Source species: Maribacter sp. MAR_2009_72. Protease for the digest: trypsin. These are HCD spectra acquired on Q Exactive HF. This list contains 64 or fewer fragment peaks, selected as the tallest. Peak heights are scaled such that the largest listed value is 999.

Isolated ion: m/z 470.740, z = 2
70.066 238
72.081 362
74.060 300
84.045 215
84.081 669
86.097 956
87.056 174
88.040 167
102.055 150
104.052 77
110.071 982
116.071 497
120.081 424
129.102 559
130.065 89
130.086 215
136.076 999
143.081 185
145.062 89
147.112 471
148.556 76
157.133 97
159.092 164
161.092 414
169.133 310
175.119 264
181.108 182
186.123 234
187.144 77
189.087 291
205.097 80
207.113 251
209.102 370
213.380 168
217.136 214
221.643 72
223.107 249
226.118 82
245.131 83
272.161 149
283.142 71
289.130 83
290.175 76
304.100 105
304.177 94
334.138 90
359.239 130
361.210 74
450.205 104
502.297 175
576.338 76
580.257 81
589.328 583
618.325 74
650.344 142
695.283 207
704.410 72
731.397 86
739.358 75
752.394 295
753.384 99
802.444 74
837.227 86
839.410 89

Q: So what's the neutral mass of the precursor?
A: In daltons, 939.465, from (m/z − 1.00728) × 2.

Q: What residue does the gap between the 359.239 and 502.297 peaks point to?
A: A gap of 143.058 fits glutamate (E) with methylation, residue mass 143.058.

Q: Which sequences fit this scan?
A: TSYSE(me)AIR, strong

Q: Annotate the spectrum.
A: 175.119 = y1; 359.239 = y3; 502.297 = y4; 589.328 = y5; 752.394 = y6; 189.087 = b2; 334.138 = b3-18; 74.060 = a1; 161.092 = a2; 86.097 = immonium L/I; 136.076 = immonium Y